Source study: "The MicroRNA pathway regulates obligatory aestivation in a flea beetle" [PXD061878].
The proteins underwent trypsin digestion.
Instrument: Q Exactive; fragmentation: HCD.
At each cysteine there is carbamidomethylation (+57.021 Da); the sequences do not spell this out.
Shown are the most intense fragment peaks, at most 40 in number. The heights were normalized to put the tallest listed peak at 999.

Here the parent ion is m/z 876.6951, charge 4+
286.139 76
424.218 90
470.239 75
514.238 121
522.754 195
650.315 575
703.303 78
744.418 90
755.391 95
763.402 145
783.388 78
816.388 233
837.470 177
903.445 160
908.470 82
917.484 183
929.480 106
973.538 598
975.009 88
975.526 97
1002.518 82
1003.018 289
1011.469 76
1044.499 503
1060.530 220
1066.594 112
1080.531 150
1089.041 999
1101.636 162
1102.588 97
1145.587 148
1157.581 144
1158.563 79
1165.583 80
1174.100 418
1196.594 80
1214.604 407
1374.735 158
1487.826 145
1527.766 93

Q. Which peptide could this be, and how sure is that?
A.
  WKDGESILDIGIGDGNCSVLCLKPILPENYK	99%

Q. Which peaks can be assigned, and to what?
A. 286.14 (internal DIG); 424.22 (y3); 514.24 (b9-NH3++); 522.75 (b9++); 650.32 (y5); 703.30 (b6); 744.42 (y12++); 763.40 (y6); 816.39 (b7); 837.47 (y14++); 908.47 (y15-H2O++); 917.48 (y15++); 929.48 (b8); 973.54 (y8); 1003.02 (y17++); 1044.50 (b9); 1060.53 (y18++); 1080.53 (y19-NH3++); 1089.04 (y19++); 1101.64 (y9); 1145.59 (y20++); 1157.58 (b10); 1165.58 (y21-NH3++); 1174.10 (y21++); 1196.59 (b11-H2O); 1214.60 (b11); 1374.74 (y11); 1487.83 (y12)

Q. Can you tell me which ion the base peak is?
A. That peak, m/z 1089.041, is y19++: the last 19 residues (GDGNCSVLCLKPILPENYK), charge 2+.

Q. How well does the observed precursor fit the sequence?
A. m/z calculated: 876.6942. Resulting error: +1.0 ppm.

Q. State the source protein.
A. Juvenile hormone acid methyltransferase (PSYICH_LOCUS10097, A0A9P0GG64), residues 33 to 63.